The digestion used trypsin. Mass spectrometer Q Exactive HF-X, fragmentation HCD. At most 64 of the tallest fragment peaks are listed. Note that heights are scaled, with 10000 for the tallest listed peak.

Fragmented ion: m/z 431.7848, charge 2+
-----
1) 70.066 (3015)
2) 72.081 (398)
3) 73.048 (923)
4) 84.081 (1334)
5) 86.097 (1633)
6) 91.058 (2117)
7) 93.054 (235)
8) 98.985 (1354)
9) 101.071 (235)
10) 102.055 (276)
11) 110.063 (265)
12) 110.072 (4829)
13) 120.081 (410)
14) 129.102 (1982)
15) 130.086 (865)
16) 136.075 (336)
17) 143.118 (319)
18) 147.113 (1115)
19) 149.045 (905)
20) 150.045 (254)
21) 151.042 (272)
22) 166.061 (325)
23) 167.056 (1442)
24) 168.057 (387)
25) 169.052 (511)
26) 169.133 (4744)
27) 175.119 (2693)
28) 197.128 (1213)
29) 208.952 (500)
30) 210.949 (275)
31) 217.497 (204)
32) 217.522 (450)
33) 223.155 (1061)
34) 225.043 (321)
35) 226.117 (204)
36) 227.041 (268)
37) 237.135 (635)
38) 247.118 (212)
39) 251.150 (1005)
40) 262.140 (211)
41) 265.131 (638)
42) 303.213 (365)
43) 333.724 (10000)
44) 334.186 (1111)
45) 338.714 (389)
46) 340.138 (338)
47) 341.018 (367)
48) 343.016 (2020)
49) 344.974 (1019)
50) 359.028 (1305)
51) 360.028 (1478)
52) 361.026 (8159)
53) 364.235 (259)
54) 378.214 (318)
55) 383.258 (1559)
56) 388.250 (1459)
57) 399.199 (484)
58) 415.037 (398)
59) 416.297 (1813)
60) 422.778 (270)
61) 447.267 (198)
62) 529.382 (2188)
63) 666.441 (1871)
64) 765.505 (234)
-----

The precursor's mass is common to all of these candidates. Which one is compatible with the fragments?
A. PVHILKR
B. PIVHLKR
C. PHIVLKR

Best fit: A
Totals of matched b and y ions: 11 for A, 6 for B and 6 for C.

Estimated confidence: near certain, 99%
What each peak is:
| m/z | ion |
|---|---|
| 175.119 | y1 +R |
| 303.213 | y2 +K |
| 416.297 | y3 +L |
| 529.382 | y4 +I |
| 666.441 | y5 +H |
| 333.724 | y5^2 |
| 765.505 | y6 +V |
| 383.258 | y6^2 |
| 197.128 | b2 +PV |
| 334.186 | b3 +H |
| 447.267 | b4 +I |
| 169.133 | a2 |
| 422.778 | precursor-18^2 |
| 223.155 | int(HI-28) |
| 237.135 | int(VH) |
| 251.150 | int(HI) |
| 364.235 | int(HIL) |
| 70.066 | imm. P |
| 72.081 | imm. V |
| 84.081 | imm. K-17 |
| 86.097 | imm. L/I |
| 110.072 | imm. H |